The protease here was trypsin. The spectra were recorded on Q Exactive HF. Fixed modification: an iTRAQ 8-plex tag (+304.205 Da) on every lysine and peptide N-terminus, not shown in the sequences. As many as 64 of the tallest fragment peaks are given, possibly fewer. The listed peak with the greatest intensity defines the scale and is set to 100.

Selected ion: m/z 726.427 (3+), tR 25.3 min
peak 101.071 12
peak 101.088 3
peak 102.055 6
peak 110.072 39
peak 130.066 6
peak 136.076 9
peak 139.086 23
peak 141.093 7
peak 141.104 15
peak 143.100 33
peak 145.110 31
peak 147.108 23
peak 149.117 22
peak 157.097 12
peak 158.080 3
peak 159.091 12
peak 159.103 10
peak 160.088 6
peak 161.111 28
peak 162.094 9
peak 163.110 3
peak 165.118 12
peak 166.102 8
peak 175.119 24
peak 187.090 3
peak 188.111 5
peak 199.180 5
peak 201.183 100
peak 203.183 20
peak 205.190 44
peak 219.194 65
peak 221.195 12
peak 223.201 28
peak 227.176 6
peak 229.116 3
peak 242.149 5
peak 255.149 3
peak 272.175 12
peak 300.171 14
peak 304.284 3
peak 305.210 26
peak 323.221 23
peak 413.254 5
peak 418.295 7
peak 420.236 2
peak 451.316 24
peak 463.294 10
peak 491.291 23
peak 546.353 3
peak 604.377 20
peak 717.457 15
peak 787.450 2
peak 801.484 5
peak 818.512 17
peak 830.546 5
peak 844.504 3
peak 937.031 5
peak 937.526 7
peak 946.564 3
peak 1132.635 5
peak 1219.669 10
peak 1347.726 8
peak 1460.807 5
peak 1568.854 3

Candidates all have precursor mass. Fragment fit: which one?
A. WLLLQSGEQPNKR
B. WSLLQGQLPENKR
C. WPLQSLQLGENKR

WLLLQSGEQPNKR, listed as A. How many b and y ions match? 12 for A, 2 for B and 2 for C.

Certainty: 99%
Peak assignments:
  175.12 y1
  818.51 y4
  946.56 y5
  1132.64 y7
  1219.67 y8
  1347.73 y9
  1460.81 y10
  787.45 y11^2+
  491.29 b1
  604.38 b2
  717.46 b3
  830.55 b4
  801.48 y4-17
  463.29 a1
  101.07 Imm-Q
  102.06 Imm-E
  159.09 Imm-W
  305.21 intact tag